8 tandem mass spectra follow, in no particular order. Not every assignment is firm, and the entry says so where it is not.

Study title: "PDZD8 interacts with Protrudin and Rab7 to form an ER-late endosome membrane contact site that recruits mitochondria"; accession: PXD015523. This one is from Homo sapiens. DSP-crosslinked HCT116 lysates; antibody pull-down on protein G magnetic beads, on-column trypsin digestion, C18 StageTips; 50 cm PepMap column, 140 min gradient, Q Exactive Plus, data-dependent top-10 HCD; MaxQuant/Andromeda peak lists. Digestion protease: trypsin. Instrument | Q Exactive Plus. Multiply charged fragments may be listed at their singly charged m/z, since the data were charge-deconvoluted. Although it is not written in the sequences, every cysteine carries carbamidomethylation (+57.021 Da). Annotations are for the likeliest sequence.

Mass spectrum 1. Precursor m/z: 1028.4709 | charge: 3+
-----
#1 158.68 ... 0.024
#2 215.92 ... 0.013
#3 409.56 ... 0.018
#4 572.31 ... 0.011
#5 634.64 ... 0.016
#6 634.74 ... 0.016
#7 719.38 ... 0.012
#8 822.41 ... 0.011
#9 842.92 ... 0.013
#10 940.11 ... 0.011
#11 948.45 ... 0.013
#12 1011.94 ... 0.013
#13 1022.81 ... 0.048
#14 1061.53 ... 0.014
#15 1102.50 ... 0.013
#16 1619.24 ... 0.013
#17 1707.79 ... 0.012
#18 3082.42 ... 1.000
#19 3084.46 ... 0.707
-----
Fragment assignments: {"y5": 572.31, "y6": 719.38, "y8": 948.45, "y9": 1061.53, "b17^2": 1011.94, "p-NH3^3": 1022.81}
Assignment: (-17.03)-QDGGQNESFKRYEEELEINDFPQTAR
Match probability: 0.60
Neutral mass: 3082.391 Da

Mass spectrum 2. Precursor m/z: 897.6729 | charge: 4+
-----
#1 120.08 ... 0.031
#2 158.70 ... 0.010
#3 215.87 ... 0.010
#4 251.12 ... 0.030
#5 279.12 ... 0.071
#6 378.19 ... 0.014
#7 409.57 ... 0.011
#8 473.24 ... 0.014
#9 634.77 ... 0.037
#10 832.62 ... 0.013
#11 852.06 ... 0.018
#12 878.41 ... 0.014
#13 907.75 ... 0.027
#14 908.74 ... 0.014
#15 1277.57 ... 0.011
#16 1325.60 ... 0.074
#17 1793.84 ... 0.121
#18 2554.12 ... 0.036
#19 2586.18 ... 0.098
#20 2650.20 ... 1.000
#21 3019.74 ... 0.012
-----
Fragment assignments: {"y23": 2650.20, "y23^2": 1325.60, "y24^3": 907.75, "b2": 279.12, "b3": 378.19, "a2": 251.12, "imm F": 120.08}
Assignment: FMVQTIFAPPNTSDM(+15.99)EAVWKEAKPDELM(+15.99)DSK
Match probability: 0.55
Neutral mass: 3586.662 Da

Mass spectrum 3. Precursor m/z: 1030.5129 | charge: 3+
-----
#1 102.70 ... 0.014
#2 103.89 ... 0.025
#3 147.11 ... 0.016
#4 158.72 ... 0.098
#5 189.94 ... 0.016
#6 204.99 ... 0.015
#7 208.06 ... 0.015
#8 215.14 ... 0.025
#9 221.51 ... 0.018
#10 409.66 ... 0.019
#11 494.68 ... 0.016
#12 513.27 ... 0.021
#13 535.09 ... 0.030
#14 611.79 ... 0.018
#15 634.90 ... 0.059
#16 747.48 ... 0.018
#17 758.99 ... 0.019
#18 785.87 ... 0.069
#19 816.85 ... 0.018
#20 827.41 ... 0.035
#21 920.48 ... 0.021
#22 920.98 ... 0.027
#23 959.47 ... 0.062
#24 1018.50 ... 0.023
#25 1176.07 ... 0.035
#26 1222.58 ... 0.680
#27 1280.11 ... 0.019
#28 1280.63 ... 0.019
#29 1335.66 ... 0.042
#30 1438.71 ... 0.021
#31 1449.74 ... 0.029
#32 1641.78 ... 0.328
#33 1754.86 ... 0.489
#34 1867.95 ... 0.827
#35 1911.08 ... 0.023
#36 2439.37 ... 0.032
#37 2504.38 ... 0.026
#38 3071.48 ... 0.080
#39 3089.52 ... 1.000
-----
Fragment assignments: {"y1": 147.11, "y12": 1222.58, "y12^2": 611.79, "y13": 1335.66, "y24^2": 1280.11, "b2": 215.14, "b14^2": 785.87, "b15": 1641.78, "b16": 1754.86, "b17": 1867.95, "b5-H2O": 513.27, "p": 3089.52}
Assignment: TLTSQDDKPLNYGHALLPGEGAAMAEYVK
Match probability: 0.90
PTMs: none | Formula: C136H213N35O45S | Precursor error: -0.2 ppm | Matched intensity: 81% | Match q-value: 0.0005 | Protein match: NF-kappa-B-activating protein (NKAP, Q8N5F7) | Location: 298-326 | Neutral mass: 3088.517 Da

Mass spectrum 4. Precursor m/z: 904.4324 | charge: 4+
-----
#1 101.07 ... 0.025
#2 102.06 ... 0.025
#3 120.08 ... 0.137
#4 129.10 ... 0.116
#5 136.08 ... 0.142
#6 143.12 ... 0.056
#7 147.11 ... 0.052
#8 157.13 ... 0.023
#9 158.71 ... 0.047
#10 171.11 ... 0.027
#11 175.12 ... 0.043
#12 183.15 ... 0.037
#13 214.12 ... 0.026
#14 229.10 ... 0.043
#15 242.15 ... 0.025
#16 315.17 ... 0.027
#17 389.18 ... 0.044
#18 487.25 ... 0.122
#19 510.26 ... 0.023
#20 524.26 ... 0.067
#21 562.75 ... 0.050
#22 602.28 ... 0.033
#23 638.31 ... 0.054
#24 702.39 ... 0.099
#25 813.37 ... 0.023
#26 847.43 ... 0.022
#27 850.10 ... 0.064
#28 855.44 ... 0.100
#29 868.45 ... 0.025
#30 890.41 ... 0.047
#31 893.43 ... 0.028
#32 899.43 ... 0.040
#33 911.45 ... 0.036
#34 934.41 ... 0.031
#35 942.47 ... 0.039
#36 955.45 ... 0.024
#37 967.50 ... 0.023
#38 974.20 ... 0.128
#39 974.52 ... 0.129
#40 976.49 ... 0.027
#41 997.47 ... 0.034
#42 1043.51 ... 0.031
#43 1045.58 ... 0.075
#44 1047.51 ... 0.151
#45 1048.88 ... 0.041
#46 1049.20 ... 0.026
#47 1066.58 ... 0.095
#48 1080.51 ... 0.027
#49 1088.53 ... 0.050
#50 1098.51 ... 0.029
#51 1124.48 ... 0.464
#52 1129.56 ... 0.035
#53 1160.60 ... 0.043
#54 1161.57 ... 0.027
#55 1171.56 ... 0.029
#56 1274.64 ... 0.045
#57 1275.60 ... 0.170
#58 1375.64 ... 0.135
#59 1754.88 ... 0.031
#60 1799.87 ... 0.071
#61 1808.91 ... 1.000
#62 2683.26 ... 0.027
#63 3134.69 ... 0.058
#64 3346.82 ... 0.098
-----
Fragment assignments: {"y1": 147.11, "y4": 487.25, "y5": 602.28, "y9": 1124.48, "y9^2": 562.75, "y15^2": 899.43, "b8": 934.41, "b9": 1047.51, "b9^2": 524.26, "b10": 1160.60, "b11": 1275.60, "b11^2": 638.31, "y1-H2O": 129.10, "y15-H2O^2": 890.41, "y21-H2O^2": 1161.57, "b17-H2O": 1799.87, "b20-NH3^2": 1043.51, "internal M(+15.99)LQ": 389.18, "imm Q": 101.07, "imm E": 102.06, "imm F": 120.08, "imm Y": 136.08}
Assignment: YCVRPNSGIIDPGSTVTVSVM(+15.99)LQPFDYDPNEK
Match probability: 0.90
PTMs: oxidation on M21 | Formula: C158H244N40O53S2 | Precursor error: -1.8 ppm | Matched intensity: 39% | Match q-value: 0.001 | Protein match: Vesicle-associated membrane protein-associated protein A (VAPA, Q9P0L0) | Location: 59-90 | Neutral mass: 3613.700 Da

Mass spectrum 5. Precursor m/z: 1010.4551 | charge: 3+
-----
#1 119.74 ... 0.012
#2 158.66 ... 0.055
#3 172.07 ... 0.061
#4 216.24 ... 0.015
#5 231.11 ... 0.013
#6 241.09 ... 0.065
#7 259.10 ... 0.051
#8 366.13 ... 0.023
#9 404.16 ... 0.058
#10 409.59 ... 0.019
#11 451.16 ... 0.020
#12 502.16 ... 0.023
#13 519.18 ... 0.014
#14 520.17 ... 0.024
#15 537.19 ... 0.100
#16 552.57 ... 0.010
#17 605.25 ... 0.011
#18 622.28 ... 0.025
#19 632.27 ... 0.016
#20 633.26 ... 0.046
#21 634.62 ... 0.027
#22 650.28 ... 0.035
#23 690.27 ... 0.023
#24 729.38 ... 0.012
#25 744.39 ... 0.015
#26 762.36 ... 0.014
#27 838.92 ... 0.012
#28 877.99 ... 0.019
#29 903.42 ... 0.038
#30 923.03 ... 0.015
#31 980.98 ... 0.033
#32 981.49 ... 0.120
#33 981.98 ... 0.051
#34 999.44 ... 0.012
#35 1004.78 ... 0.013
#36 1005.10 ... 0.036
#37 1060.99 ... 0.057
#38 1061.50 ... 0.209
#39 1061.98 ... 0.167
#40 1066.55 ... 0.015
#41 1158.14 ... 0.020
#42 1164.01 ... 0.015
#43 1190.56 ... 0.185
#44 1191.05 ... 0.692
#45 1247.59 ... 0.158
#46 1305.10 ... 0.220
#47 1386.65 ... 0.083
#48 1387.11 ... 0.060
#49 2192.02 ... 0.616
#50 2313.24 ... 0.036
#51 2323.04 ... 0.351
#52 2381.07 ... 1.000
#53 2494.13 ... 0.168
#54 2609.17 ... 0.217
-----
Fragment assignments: {"y7": 744.39, "y14^2": 729.38, "y19^2": 980.98, "y20^2": 1060.99, "y21": 2192.02, "y22": 2323.04, "y23^2": 1190.56, "b2": 172.07, "b3": 259.10, "b5": 537.19, "b6": 650.28, "b3-H2O": 241.09, "b4-H2O": 404.16, "b5-H2O": 519.18, "b5-NH3": 520.17, "b6-H2O": 632.27, "b6-NH3": 633.26, "b7-NH3": 690.27, "a3": 231.11, "a6": 622.28, "p-NH3^3": 1004.78, "internal SYD": 366.13}
Assignment: NGSYDIGMACGVESMSLADRGNPGNITSR
Match probability: 0.90
PTMs: only the fixed ones | Formula: C121H197N39O46S3 | Precursor error: -0.1 ppm | Matched intensity: 34% | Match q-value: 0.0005 | Protein match: 3-ketoacyl-CoA thiolase, peroxisomal (ACAA1, P09110) | Location: 139-167 | Neutral mass: 3028.343 Da

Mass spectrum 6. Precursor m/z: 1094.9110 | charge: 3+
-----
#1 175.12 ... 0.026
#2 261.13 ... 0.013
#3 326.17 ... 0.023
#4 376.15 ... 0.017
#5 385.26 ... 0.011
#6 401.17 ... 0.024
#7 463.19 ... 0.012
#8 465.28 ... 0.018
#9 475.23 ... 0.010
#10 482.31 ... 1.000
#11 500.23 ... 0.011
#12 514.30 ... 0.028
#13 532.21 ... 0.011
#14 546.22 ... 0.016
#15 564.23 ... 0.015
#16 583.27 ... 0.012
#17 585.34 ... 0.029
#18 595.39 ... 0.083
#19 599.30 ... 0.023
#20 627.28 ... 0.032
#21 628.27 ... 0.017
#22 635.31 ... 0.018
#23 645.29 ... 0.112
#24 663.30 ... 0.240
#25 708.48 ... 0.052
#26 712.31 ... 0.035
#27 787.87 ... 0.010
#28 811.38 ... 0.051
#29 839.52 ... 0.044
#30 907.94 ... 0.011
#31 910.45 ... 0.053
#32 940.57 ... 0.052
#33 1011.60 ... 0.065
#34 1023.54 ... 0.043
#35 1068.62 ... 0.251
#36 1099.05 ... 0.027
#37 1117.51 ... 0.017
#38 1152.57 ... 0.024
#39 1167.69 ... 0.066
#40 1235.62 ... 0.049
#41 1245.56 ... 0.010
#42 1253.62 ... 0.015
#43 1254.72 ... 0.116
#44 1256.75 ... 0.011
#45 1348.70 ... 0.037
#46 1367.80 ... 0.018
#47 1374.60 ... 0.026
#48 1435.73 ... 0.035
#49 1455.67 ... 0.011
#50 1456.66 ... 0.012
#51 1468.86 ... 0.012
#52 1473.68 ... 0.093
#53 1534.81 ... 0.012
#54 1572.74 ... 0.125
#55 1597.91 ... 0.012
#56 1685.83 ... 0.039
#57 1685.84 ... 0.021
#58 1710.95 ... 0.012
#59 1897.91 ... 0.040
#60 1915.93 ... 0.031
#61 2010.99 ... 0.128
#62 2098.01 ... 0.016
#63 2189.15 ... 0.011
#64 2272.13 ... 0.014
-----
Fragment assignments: {"y1": 175.12, "y3": 385.26, "y4": 482.31, "y5": 595.39, "y6": 708.48, "y7": 839.52, "y8": 940.57, "y9": 1011.60, "y10": 1068.62, "y11": 1167.69, "y12": 1254.72, "y13": 1367.80, "y14": 1468.86, "y15": 1597.91, "b2": 261.13, "b3": 376.15, "b4": 463.19, "b5": 564.23, "b6": 663.30, "b10": 1117.51, "b11": 1245.56, "b12": 1374.60, "b13": 1473.68, "b14": 1572.74, "b15": 1685.83, "b17": 1915.93, "b21": 2272.13, "y4-NH3": 465.28, "b5-CH4SO": 500.23, "b5-H2O": 546.22, "b6-CH4SO": 599.30, "b6-H2O": 645.29, "b8-CH4SO": 811.38, "b13-H2O": 1455.67, "b13-NH3": 1456.66, "b17-H2O": 1897.91, "b18-H2O": 2010.99, "b19-H2O": 2098.01, "a6": 635.31, "internal PDEIQ": 583.27, "internal PDEIQE": 712.31}
Assignment: LM(+15.99)DSTVPDEIQEVVIETLSVGATMLLPPLR
Match probability: 0.99
PTMs: oxidation on M2 | Formula: C144H244N34O48S2 | Precursor error: -0.8 ppm | Matched intensity: 84% | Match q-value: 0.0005 | Protein match: Probable E3 ubiquitin-protein ligase HERC1 (HERC1, Q15751) | Location: 829-858 | Neutral mass: 3281.711 Da

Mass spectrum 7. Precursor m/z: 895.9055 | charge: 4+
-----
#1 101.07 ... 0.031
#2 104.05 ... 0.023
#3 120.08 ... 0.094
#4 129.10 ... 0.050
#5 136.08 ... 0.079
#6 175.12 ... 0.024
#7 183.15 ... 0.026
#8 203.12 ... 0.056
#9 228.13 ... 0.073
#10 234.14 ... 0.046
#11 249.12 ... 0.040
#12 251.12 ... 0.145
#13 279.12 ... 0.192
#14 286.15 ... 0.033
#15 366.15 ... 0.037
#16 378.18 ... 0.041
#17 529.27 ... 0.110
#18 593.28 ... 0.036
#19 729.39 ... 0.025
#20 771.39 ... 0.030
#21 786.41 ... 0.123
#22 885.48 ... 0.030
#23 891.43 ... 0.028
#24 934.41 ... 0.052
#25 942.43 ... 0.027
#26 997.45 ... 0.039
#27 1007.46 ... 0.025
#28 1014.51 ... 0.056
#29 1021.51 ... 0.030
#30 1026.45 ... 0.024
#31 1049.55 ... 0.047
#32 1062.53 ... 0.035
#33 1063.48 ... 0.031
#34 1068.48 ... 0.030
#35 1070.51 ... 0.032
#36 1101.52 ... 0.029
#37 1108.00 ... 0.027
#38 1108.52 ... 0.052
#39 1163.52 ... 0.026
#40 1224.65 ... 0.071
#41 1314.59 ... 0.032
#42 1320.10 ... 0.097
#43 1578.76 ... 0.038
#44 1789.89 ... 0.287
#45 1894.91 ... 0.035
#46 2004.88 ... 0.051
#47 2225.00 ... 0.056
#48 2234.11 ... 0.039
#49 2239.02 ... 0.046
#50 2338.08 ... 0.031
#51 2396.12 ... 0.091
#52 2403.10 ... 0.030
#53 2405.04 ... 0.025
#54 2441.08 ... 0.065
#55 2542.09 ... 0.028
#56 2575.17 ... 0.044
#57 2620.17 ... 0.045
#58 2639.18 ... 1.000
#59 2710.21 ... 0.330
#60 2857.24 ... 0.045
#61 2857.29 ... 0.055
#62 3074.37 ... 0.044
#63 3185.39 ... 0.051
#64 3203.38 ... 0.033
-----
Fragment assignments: {"y2": 234.14, "y8": 934.41, "y9": 1062.53, "y19": 2225.00, "y20^2": 1163.52, "y21": 2441.08, "y22": 2542.09, "y23": 2639.18, "y23^2": 1320.10, "y24": 2710.21, "y25": 2857.29, "y28": 3203.38, "y28^3": 1068.48, "y29^3": 1101.52, "b2": 279.12, "b3": 378.18, "b5": 593.28, "b8": 942.43, "y1-H2O": 129.10, "y23-CH4SO": 2575.17, "y28-H2O": 3185.39, "a2": 251.12, "internal VQ": 228.13, "internal VW": 286.15, "internal SMF": 366.15, "imm Q": 101.07, "imm M": 104.05, "imm F": 120.08}
Assignment: FMVQSMFAPTDTSDM(+15.99)EAVWKEAKPEDLMDSK
Match probability: 0.90
PTMs: oxidation on M15 | Formula: C155H238N36O53S4 | Precursor error: +0.3 ppm | Matched intensity: 60% | Protein match: Vesicle-associated membrane protein-associated protein B/C (VAPB, O95292) | Location: 88-118 | Neutral mass: 3579.593 Da

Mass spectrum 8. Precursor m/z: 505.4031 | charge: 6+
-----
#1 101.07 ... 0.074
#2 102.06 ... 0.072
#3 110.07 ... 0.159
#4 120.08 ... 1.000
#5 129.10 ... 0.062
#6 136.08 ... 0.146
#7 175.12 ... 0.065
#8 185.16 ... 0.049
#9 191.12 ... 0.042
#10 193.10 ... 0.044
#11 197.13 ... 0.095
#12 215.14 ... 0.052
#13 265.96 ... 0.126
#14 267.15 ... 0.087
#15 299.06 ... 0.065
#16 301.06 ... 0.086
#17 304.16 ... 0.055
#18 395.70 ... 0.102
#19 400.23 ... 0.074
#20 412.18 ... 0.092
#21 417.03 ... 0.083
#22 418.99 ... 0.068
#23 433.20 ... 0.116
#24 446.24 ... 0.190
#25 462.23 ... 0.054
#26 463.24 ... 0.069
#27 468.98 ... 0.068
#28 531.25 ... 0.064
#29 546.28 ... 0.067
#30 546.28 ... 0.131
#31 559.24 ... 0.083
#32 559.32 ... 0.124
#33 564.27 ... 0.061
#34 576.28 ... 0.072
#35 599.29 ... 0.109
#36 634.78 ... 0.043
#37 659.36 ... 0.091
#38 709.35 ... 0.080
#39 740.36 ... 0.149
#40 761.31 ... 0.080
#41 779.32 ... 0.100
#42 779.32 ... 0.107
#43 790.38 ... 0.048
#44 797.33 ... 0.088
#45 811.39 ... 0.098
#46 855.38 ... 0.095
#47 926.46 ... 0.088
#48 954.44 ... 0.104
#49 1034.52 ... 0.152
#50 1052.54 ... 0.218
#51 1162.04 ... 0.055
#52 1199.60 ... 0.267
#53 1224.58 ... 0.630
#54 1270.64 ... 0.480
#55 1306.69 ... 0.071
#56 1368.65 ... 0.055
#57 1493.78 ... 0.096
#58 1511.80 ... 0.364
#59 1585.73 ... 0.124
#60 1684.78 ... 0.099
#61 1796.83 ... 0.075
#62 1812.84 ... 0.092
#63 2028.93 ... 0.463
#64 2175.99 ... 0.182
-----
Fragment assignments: {"y1": 175.12, "y4": 462.23, "y5": 599.29, "y10^2": 564.27, "y11": 1224.58, "y14": 1585.73, "y15": 1684.78, "y16": 1812.84, "y18": 2028.93, "y19": 2175.99, "y20^2": 1162.04, "b4-H2O": 412.18, "a1": 102.06, "imm Q": 101.07, "imm H": 110.07, "imm F": 120.08}
Assignment: EDKGFQFFSEQVSHHPPISACHAESR
Match probability: 0.90
PTMs: only the fixed ones | Formula: C132H191N39O42S | Precursor error: +0.7 ppm | Matched intensity: 39% | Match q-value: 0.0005 | Protein match: Oxysterol-binding protein-related protein 3 (OSBPL3, Q9H4L5) | Location: 618-643 | Neutral mass: 3026.375 Da